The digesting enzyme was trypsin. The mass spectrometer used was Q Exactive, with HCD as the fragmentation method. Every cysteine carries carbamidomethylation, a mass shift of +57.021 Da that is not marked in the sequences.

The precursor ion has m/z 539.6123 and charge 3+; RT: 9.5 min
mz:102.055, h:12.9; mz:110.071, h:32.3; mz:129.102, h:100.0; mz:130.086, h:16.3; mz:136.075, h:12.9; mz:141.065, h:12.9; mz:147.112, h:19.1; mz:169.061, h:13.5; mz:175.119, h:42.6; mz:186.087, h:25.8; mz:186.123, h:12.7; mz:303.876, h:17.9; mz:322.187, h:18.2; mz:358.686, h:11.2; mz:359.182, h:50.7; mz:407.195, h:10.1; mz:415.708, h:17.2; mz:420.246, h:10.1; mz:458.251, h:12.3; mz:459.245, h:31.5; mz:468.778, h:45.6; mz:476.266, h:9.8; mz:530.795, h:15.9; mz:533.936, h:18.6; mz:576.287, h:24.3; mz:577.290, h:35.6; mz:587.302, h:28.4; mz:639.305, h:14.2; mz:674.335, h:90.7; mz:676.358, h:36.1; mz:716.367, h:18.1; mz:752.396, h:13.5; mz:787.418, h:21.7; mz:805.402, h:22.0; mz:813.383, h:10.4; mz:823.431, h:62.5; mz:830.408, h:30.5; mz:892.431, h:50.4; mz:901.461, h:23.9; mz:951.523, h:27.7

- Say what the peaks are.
  175.12 y1, 322.19 y2, 459.25 y3, 587.30 y4, 674.34 y5, 787.42 y6, 901.46 y7, 716.37 b6, 358.69 b6^2, 830.41 b7, 415.71 b7^2, 813.38 b7-NH3, 407.20 b7-NH3^2, 533.94 p-NH3^3, 102.06 imm E, 110.07 imm H

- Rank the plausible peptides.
  1. KRSNTENLSQHFR (prob. 0.99)